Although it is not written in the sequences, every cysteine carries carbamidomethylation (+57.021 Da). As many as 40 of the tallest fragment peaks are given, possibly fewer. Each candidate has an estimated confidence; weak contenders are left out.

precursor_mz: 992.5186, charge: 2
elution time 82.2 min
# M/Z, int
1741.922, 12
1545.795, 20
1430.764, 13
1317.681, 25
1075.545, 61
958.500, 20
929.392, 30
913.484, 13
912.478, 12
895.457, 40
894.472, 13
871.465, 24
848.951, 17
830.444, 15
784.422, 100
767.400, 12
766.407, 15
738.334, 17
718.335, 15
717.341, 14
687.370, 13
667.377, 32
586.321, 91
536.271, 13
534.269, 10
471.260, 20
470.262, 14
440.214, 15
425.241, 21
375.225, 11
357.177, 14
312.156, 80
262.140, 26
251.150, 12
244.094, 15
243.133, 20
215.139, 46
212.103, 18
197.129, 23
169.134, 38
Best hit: ELPVDLK[Glutaryl]YQPTPNIDK
Chance of being right: 90%
Formula: C90H142N20O30; Explained intensity: 81%; Cleavages seen: 11 of 15; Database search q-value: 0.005; Neutral mass: 1983.023 Da
Peak assignments: 262.140 is y2+ +DK, 375.225 is y3+ +I, 586.321 is y5+ +PN, 687.370 is y6+ +T, 784.422 is y7+ +P, 912.478 is y8+ +Q, 1075.545 is y9+ +Y, 1317.681 is y10+ +K[Glutaryl], 1430.764 is y11+ +L, 1545.795 is y12+ +D, 1741.922 is y14+ +PV, 871.465 is y14++, 243.133 is b2+ +EL, 667.377 is b6+, 471.260 is y4-H2O+, 766.407 is y7-H2O+, 767.400 is y7-NH3+, 894.472 is y8-H2O+, 895.457 is y8-NH3+, 536.271 is b5-H2O+, 215.139 is a2+, 169.134 is int PV-CO, 197.129 is int PV, 212.103 is int PN, 312.156 is int PVD, 425.241 is int LPVD, 440.214 is int PNID, 913.484 is y8+ iso1

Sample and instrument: The specimen is from Bombyx mori. Recorded for this sample: material: whole animal; time: egg, freshly laid (white); stage: egg. The digesting enzyme was trypsin. The fragmentation method was HCD, and the measurements were made on Orbitrap Exploris 480.